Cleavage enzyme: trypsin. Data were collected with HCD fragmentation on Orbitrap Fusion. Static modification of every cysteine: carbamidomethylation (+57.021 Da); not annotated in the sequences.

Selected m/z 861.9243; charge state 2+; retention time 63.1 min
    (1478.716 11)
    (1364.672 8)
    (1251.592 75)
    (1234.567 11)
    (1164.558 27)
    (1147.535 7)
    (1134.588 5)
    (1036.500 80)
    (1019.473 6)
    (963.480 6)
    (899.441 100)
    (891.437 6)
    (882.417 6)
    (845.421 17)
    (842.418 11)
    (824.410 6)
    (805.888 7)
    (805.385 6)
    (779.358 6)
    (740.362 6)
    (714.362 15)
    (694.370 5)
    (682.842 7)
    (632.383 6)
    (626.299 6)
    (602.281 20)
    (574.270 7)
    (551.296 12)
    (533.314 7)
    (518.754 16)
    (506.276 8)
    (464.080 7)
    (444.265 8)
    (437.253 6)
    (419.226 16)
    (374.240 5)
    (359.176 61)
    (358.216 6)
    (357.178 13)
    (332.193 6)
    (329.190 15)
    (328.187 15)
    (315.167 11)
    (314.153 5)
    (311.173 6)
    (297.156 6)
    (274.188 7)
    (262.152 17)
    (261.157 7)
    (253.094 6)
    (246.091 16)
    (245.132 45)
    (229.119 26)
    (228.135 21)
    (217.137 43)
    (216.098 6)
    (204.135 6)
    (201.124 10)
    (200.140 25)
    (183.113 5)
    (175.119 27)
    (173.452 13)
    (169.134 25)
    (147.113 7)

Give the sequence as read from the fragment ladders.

The precursor ion at m/z 861.9243 carries charge 2+, so its neutral mass is 1721.834 Da.

y ladder (C-terminus first), start = water + proton (19.018):
y1 175.119: +156.101 = R
y2 274.188: +99.069 = V
y3 437.253: +163.065 = Y
y4 551.296: +114.043 = N
y5 714.362: +163.066 = Y
y6 842.418: +128.056 = Q
y7 899.441: +57.023 = G
y8 1036.500: +137.059 = H
y9 1164.558: +128.058 = Q
y10 1251.592: +87.034 = S
y11 1364.672: +113.080 = L/I
y12 1478.716: +114.044 = N
Taking the last y ion from MH+ leaves 244.13 = a gap, perhaps F + P, or L/I + M

b ions, from the N-terminus, starting at a proton (1.007):
b2 245.132: +244.125 = a gap, perhaps F + P, or L/I + M
b3 359.176: +114.044 = N
b? 824.410: +465.234 = a gap of unknown composition

These steps get as far as <244.125>NLSQHGQYNYVR, leaving the gaps open. Each L may be isoleucine.

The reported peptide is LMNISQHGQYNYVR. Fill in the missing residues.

244.125 = LM (calculated 244.125)
Its calculated mass is 1721.831 Da, and the precursor gives 1721.834.

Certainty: 0.99
Peak identities: 899.441 is y7; 1036.500 is y8; 1251.592 is y10; 359.176 is b3; 245.132 is b2; 217.137 is a2; 175.119 is y1; 1164.558 is y9; 200.140 is NI-CO internal; 228.135 is NI internal; 246.091 is MN internal; 518.754 is y8++; 714.362 is y5; 551.296 is y4; 842.418 is y6; 315.167 is NIS internal; 1478.716 is y12; 1234.567 is y10-NH3; 201.124 is IS internal; 1364.672 is y11; 682.842 is y11++; 1147.535 is y9-NH3; 274.188 is y2; 805.888 is y13++ 13C; 574.270 is y9-NH3++; 297.156 is NIS-H2O internal; 882.417 is y7-NH3; 805.385 is y13++; 437.253 is y3; 216.098 is SQ internal; 626.299 is y10++; 1019.473 is y8-NH3; 824.410 is b7; 183.113 is IS-H2O internal